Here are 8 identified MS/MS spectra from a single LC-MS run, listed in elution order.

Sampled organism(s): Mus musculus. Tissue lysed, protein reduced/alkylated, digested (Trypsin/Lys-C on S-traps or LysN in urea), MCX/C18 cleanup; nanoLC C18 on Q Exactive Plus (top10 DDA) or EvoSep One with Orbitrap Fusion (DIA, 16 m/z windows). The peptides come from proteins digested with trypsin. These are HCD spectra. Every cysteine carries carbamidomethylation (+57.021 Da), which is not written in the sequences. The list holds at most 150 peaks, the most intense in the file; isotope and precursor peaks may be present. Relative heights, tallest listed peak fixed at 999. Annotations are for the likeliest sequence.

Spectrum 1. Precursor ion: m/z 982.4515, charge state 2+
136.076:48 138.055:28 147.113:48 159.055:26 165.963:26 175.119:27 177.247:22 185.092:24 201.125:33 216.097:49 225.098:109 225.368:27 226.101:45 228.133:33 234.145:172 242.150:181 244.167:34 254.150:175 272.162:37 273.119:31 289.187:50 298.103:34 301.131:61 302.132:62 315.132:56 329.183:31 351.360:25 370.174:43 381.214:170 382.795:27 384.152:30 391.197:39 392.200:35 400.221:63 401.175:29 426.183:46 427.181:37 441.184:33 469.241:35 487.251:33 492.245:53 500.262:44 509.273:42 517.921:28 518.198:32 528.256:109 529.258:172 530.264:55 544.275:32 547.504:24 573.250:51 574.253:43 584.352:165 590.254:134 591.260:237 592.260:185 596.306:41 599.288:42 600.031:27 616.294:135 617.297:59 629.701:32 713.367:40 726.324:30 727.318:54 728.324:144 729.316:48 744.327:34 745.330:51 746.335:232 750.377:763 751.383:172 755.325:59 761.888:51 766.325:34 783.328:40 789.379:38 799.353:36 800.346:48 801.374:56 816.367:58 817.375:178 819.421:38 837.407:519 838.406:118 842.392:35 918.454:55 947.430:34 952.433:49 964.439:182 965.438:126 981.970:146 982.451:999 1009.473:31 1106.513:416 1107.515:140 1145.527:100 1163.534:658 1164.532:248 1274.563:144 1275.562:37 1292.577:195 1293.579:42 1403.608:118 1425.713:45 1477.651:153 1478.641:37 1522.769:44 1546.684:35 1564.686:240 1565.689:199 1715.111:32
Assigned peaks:
147.113 y1 +K
234.145 y2 +S
381.214 y3 +F
509.273 y4 +Q
596.306 y5 +S
750.377 y7 +PG
837.407 y8 +S
952.433 y9 +D
1009.473 y10 +G
1106.513 y11 +P
1163.534 y12 +G
1292.577 y13 +E
1477.651 y15 +GQ
1564.686 y16 +S
272.162 b3 +ASL
400.221 b4 +Q
487.251 b5 +S
544.275 b6 +G
801.374 b8 +QE
492.245 y4-NH3
1145.527 y12-H2O
1274.563 y13-H2O
1403.608 y14-NH3
1546.684 y16-H2O
254.150 b3-H2O
469.241 b5-H2O
244.167 a3
982.451 precursor^2
185.092 int. SP
201.125 int. SL
216.097 int. QS
242.150 int. LQ
273.119 int. QSG
315.132 int. GQE
329.183 int. SLQ
370.174 int. PGSQ
401.175 int. QSGQ
751.383 y7 13C
838.406 y8 13C
1107.515 y11 13C
1164.532 y12 13C
1275.562 y13-H2O 13C
1293.579 y13 13C
1565.689 y16 13C
Ranked matches:
1. ASLQSGQEGPGDSPGSQFSK: 0.99
Mods: none
Calculated monoisotopic mass: 1962.8919 Da
Matched intensity: 61%
Protein's organism: Mus musculus
Measured neutral mass: 1962.888 Da
Order not shown by the fragments: A1-L3, P14-G15

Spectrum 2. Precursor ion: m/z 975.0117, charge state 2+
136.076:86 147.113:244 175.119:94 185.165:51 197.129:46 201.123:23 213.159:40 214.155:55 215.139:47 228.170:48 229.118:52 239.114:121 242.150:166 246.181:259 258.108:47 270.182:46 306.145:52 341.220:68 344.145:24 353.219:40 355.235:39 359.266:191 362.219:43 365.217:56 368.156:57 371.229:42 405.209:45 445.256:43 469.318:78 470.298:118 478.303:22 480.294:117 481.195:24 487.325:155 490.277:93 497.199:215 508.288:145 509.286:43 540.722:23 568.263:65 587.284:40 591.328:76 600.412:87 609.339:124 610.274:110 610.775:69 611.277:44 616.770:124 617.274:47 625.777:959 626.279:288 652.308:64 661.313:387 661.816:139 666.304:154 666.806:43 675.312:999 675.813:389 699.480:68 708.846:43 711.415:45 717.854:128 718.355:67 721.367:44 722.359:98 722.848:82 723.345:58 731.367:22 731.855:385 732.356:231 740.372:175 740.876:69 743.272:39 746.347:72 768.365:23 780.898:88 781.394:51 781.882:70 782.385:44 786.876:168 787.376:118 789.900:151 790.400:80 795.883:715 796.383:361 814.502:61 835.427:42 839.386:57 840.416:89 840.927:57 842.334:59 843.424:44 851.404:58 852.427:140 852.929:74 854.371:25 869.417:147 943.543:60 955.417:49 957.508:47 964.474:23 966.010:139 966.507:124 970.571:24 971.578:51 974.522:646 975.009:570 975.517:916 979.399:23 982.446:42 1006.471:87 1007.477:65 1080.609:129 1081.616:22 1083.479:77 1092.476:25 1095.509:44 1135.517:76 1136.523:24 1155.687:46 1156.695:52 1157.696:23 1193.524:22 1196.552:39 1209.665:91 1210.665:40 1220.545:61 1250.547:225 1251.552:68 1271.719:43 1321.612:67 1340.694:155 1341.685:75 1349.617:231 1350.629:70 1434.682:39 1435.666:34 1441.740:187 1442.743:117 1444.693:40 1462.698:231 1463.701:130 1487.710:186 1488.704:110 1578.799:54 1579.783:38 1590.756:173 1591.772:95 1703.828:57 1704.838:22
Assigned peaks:
147.113 y1 +K
246.181 y2 +V
359.266 y3 +I
487.325 y4 +Q
600.412 y5 +I
699.480 y6 +V
814.502 y7 +D
943.543 y8 +E
1080.609 y9 +H
1209.665 y10 +E
1340.694 y11 +M
1441.740 y12 +T
721.367 y12^2
1578.799 y13 +H
789.900 y13^2
840.416 y14^2 +T
270.182 b3 +VGL
371.229 b4 +T
508.288 b5 +H
609.339 b6 +T
740.372 b7 +M
869.417 b8 +E
1006.471 b9 +H
1135.517 b10 +E
568.263 b10^2
1250.547 b11 +D
625.777 b11^2
1349.617 b12 +V
675.312 b12^2
1462.698 b13 +I
731.855 b13^2
1590.756 b14 +Q
795.883 b14^2
1703.828 b15 +I
852.427 b15^2
228.170 y2-H2O
470.298 y4-NH3
780.898 y13-H2O^2
353.219 b4-H2O
490.277 b5-H2O
591.328 b6-H2O
722.359 b7-H2O
851.404 b8-H2O
616.770 b11-H2O^2
666.304 b12-H2O^2
1444.693 b13-H2O
722.848 b13-H2O^2
786.876 b14-H2O^2
843.424 b15-H2O^2
480.294 a5
966.010 precursor-H2O^2
975.009 precursor^2
185.165 int. VI-CO
197.129 int. LT-H2O
213.159 int. VI
214.155 int. IQ-CO
215.139 int. LT
239.114 int. TH
242.150 int. IQ
341.220 int. VIQ
344.145 int. EDV
355.235 int. IQI
617.274 b11-H2O^2 13C
626.279 b11^2 13C
666.806 b12-H2O^2 13C
675.813 b12^2 13C
723.345 b13-H2O^2 13C
732.356 b13^2 13C
781.394 y13-H2O^2 13C
787.376 b14-H2O^2 13C
790.400 y13^2 13C
796.383 b14^2 13C
852.929 b15^2 13C
966.507 precursor-H2O^2 13C
975.517 precursor^2 13C
1007.477 b9 13C
1081.616 y9 13C
1136.523 b10 13C
1210.665 y10 13C
1251.552 b11 13C
1350.629 b12 13C
1442.743 y12 13C
1463.701 b13 13C
1591.772 b14 13C
1704.838 b15 13C
Ranked matches:
1. VGLTHTMEHEDVIQIVK: 0.99
Mods: none
Calculated monoisotopic mass: 1948.0088 Da
Matched intensity: 74%
Protein's organism: Mus musculus
Measured neutral mass: 1948.009 Da
Order not shown by the fragments: V1-L3

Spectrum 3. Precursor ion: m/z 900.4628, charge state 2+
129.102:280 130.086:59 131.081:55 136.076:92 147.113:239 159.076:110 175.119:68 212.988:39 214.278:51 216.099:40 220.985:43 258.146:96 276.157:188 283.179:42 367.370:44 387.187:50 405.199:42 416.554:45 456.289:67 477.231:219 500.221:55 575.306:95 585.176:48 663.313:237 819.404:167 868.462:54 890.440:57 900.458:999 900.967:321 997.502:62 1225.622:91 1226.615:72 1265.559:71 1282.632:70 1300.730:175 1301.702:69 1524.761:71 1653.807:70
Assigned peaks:
147.113 y1 +K
276.157 y2 +E
405.199 y3 +E
575.306 y5 +GL
868.462 b8
997.502 b9 +E
1225.622 b11 +ID
1282.632 b12 +G
1524.761 b14 +LE
1653.807 b15 +E
129.102 y1-H2O
130.086 y1-NH3
258.146 y2-H2O
387.187 y3-H2O
900.458 precursor^2
900.967 precursor^2 13C
1226.615 b11 13C
Ranked matches:
1. RENLGVAQEIDGLEEK: 0.90
Mods: none
Calculated monoisotopic mass: 1798.9061 Da
Matched intensity: 61%
Protein's organism: Mus musculus
Measured neutral mass: 1798.911 Da
Order not shown by the fragments: R1-Q8, I10-D11
Probable second peptide in the scan: SAVDYNTCAGVWSQDK (2+), giving b2 159.076, y4 477.231, y5 663.313, y7 819.404, y8 890.440, y11 1265.559

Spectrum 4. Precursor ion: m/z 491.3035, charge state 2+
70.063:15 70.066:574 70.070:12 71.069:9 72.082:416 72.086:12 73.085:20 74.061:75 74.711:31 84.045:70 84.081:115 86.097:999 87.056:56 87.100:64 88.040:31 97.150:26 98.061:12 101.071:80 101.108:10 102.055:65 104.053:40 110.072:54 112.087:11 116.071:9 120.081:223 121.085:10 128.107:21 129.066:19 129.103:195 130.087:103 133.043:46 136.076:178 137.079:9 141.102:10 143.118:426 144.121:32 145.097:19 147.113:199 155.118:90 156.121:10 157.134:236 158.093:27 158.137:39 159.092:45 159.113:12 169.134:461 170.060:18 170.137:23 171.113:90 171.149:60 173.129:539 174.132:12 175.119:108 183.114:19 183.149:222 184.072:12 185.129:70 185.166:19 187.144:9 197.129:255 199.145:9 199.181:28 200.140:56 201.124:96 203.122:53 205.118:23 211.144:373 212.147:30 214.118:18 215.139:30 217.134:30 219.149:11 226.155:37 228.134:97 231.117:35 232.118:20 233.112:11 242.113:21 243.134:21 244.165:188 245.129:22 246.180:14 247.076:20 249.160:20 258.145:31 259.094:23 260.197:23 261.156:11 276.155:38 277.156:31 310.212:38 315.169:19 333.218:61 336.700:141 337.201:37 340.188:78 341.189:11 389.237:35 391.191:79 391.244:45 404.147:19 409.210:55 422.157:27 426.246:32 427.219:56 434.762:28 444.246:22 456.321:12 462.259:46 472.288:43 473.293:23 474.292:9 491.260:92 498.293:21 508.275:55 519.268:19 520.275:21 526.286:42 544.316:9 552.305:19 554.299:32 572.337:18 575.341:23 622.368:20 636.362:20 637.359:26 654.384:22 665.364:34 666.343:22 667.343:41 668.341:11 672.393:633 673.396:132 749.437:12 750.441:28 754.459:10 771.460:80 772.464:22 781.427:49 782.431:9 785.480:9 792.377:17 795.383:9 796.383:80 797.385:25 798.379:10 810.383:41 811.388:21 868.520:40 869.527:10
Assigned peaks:
147.113 y1 +K
246.180 y2 +V
333.218 y3 +S
462.259 y4 +E
575.341 y5 +L
672.393 y6 +P
336.700 y6^2
771.460 y7 +V
868.520 y8 +P
434.762 y8^2
211.144 b2 +LP
310.212 b3 +V
129.103 y1-H2O
130.087 y1-NH3
444.246 y4-H2O
654.384 y6-H2O
426.246 y8-NH3^2
183.149 a2
169.134 int. PV-CO
197.129 int. PV
215.139 int. LE-CO
243.134 int. LE
340.188 int. PLE
427.219 int. PLES
526.286 int. PLESV
70.066 imm. P
72.082 imm. V
84.045 imm. E-H2O
84.081 imm. K-NH3
86.097 imm. L/I
101.108 imm. K
102.055 imm. E
71.069 imm. P 13C
73.085 imm. V 13C
87.100 imm. L/I 13C
170.137 int. PV-CO 13C
212.147 b2 13C
337.201 y6^2 13C
341.189 int. PLE 13C
673.396 y6 13C
772.464 y7 13C
869.527 y8 13C
Ranked matches:
1. LPVPLESVK: 0.99
Mods: none
Calculated monoisotopic mass: 980.5906 Da
Matched intensity: 54%
Protein's organism: Mus musculus
Measured neutral mass: 980.592 Da
Order not shown by the fragments: none

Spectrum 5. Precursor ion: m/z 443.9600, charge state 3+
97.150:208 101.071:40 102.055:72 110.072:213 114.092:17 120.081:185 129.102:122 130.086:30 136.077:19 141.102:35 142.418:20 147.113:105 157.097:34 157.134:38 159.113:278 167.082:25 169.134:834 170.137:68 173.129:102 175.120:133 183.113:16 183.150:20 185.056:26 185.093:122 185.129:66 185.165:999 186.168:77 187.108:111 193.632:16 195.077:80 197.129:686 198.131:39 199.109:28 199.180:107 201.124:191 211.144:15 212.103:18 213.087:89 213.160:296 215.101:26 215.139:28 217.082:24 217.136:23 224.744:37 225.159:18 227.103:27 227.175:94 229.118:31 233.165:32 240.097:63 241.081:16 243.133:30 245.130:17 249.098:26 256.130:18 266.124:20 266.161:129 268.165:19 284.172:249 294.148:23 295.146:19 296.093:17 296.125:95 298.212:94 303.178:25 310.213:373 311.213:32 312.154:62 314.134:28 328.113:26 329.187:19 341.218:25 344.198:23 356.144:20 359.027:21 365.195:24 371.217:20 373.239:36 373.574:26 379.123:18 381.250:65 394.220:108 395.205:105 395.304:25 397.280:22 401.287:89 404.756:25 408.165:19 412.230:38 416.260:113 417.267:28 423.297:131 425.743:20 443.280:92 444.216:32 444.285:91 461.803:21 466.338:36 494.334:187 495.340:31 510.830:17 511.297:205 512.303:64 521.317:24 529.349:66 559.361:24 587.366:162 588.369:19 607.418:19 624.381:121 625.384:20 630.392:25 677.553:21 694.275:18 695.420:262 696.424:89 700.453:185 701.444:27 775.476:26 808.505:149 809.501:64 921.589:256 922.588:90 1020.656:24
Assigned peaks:
147.113 y1 +K
284.172 y2 +H
412.230 y3 +Q
511.297 y4 +V
624.381 y5 +I
695.420 y6 +A
808.505 y7 +L
404.756 y7^2
921.589 y8 +L
1020.656 y9 +V
510.830 y9^2
559.361 y10^2 +P
373.239 y10^3
213.160 b2 +LV
310.213 b3 +P
129.102 y1-H2O
130.086 y1-NH3
266.161 y2-H2O
394.220 y3-H2O
395.205 y3-NH3
185.165 a2
298.212 int. LLA
341.218 int. IVQ
365.195 int. VQH
397.280 int. VLLA
423.297 int. PVLL
494.334 int. PVLLA
607.418 int. PVLLAI
101.071 imm. Q
110.072 imm. H
186.168 a2 13C
311.213 b3 13C
373.574 y10^3 13C
495.340 int. PVLLA 13C
512.303 y4 13C
625.384 y5 13C
696.424 y6 13C
809.501 y7 13C
922.588 y8 13C
Ranked matches:
1. LVPVLLAIVQHK: 0.99
Mods: none
Calculated monoisotopic mass: 1328.8544 Da
Matched intensity: 46%
Protein's organism: Mus musculus
Measured neutral mass: 1328.858 Da
Order not shown by the fragments: L1-V2

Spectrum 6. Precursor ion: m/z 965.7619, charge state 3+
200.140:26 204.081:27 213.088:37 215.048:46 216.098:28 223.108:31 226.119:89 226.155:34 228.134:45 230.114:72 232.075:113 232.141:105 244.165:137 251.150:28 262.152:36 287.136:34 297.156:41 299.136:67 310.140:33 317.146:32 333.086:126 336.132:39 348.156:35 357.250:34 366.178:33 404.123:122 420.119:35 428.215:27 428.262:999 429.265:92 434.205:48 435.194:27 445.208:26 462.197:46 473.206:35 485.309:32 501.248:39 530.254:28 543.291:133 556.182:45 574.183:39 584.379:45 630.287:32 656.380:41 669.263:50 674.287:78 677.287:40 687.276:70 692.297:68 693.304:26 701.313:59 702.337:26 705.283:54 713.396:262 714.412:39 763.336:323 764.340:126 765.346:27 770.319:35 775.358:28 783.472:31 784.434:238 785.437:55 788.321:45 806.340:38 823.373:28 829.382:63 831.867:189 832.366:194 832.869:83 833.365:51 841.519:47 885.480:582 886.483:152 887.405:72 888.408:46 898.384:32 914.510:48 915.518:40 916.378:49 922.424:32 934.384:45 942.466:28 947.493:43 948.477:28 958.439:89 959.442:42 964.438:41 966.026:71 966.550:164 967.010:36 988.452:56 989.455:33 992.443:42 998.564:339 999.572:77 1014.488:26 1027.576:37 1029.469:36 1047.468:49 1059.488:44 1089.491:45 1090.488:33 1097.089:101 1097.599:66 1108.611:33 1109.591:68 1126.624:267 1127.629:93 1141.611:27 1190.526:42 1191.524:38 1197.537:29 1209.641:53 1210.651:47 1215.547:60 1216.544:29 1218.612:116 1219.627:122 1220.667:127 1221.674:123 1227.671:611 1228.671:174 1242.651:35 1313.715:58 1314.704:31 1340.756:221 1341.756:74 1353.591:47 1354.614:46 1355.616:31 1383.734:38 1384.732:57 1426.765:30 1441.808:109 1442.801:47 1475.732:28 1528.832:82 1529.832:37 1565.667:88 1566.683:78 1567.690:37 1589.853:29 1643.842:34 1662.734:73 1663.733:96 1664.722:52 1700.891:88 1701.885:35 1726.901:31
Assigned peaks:
501.248 y3 +YYR
630.287 y4 +E
701.313 y5 +A
887.405 y6 +W
958.439 y7 +A
1089.491 y8 +M
1190.526 y9 +T
1353.591 y10 +Y
677.287 y10^2
1565.667 y12 +PD
1662.734 y13 +P
831.867 y13^2
336.132 b3 +[Gln->pyro-Glu]-QSH
692.297 b7
763.336 b8 +A
988.452 b10 +PQ
1059.488 b11 +A
530.254 b11^2
435.194 y6-H2O^2
674.287 b7-H2O
1215.547 b13-H2O
693.304 b7 13C
764.340 b8 13C
765.346 b8 13C2
832.366 y13^2 13C
832.869 y13^2 13C2
833.365 y13^2 13C3
888.408 y6 13C
959.442 y7 13C
989.455 b10 13C
1090.488 y8 13C
1191.524 y9 13C
1216.544 b13-H2O 13C
1566.683 y12 13C
1567.690 y12 13C2
1663.733 y13 13C
Ranked matches:
1. [Gln->pyro-Glu]-QSHPTSAAPQASSPPDYTMAWAEYYR: 0.99
Mods: cyclisation to pyroglutamate on the N-terminus
Calculated monoisotopic mass: 2894.2606 Da
Matched intensity: 21%
Protein's organism: Mus musculus
Measured neutral mass: 2894.264 Da
Order not shown by the fragments: Q1-H3, P4-A7, P9-Q10, P15-D16, Y24-R26
Probable second peptide in the scan: ACGDSTLTQITAGLDPVGR (2+), giving b2 232.075, y2 232.141, b4 404.123, y4 428.262, y5 543.291, b7 705.283, y7 713.396, y8 784.434, y9 885.480, y10 998.564, y11 1126.624, y12 1227.671, y13 1340.756, y14 1441.808, y15 1528.832

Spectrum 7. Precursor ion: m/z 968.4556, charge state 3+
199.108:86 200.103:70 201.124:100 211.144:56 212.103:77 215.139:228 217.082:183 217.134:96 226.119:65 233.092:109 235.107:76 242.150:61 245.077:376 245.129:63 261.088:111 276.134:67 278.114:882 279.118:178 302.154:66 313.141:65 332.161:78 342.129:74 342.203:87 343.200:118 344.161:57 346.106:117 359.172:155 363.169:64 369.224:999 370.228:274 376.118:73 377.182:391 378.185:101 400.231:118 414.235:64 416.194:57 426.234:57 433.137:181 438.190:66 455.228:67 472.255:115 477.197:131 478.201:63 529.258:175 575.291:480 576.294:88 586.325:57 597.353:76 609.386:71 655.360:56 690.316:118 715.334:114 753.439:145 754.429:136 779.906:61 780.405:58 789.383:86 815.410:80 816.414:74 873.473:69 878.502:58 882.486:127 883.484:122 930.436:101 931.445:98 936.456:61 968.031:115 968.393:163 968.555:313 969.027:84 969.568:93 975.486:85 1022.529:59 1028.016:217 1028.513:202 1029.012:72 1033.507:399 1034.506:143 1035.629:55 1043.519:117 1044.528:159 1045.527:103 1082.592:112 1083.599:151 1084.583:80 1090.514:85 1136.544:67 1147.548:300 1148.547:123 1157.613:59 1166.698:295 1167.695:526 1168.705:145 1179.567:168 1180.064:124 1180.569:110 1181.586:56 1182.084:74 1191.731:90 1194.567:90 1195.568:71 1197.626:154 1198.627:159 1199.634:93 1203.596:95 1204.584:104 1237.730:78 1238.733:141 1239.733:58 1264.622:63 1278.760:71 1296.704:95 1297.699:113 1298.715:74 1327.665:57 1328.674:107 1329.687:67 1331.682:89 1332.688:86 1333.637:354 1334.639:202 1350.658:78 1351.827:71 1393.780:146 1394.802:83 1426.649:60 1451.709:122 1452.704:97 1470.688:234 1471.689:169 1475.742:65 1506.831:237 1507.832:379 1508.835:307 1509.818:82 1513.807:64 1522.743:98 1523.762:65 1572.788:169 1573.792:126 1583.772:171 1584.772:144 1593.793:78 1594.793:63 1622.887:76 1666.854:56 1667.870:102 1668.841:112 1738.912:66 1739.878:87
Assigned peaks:
575.291 y6
690.316 y7 +D
789.383 y8 +V
936.456 y9 +F
1033.507 y10 +P
1147.548 y11 +N
1333.637 y12 +W
1470.688 y13 +H
1583.772 y14 +L
1028.016 y18^2
1179.567 y21^2 +SSE
1264.622 y23^2 +GL
245.077 b2 +DE
376.118 b3 +M
433.137 b4 +G
217.082 a2
302.154 int. MGL
359.172 int. PNF
438.190 int. HWN
472.255 int. PNFI
576.294 y6 13C
1028.513 y18^2 13C
1029.012 y18^2 13C2
1034.506 y10 13C
1148.547 y11 13C
1180.064 y21^2 13C
1180.569 y21^2 13C2
1334.639 y12 13C
1471.689 y13 13C
1584.772 y14 13C
Ranked matches:
1. DEMGLSSEPNFILHWNPFVDGANTGR: 0.99
Mods: none
Calculated monoisotopic mass: 2902.3344 Da
Matched intensity: 26%
Protein's organism: Mus musculus
Measured neutral mass: 2902.345 Da
Order not shown by the fragments: D1-E2, S6-E8, P9-I12, G21-R26
Probable second peptide in the scan: GAFSPFGNIIDLSMDPPR (2+), giving b3 276.134, b4 363.169, y3 369.224, y7 815.410, y8 930.436, y9 1043.519, y12 1327.665

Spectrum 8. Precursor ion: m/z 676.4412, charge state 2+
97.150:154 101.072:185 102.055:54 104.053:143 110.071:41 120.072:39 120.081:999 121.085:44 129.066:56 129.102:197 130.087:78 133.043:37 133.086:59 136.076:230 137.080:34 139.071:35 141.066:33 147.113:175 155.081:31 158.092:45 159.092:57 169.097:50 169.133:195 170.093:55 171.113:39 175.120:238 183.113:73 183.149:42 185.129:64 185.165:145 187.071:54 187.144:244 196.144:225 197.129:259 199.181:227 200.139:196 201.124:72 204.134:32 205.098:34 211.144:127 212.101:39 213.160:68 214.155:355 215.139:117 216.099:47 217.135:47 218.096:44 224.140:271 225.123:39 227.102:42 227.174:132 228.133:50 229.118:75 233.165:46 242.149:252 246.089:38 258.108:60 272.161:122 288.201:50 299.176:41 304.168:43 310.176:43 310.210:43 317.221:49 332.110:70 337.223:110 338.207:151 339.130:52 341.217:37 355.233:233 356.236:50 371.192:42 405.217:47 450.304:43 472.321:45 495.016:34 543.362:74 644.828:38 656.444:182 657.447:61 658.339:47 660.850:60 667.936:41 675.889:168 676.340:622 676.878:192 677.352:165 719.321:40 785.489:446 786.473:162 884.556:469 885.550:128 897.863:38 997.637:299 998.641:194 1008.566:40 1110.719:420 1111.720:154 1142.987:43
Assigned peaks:
175.120 y1 +R
288.201 y2 +L
472.321 y4 +AL
543.362 y5 +A
656.444 y6 +L
785.489 y7 +E
884.556 y8 +V
997.637 y9 +L
1110.719 y10 +L
242.149 b2 +QL
355.233 b3 +L
158.092 y1-NH3
224.140 b2-H2O
225.123 b2-NH3
337.223 b3-H2O
338.207 b3-NH3
450.304 b4-H2O
101.072 a1
214.155 a2
102.055 imm. E
356.236 b3 13C
657.447 y6 13C
998.641 y9 13C
1111.720 y10 13C
Ranked matches:
1. QLLLVELAALLR: 0.99
Mods: none
Calculated monoisotopic mass: 1350.8599 Da
Matched intensity: 36%
Protein's organism: Mus musculus
Measured neutral mass: 1350.868 Da
Order not shown by the fragments: Q1-L2, A9-L10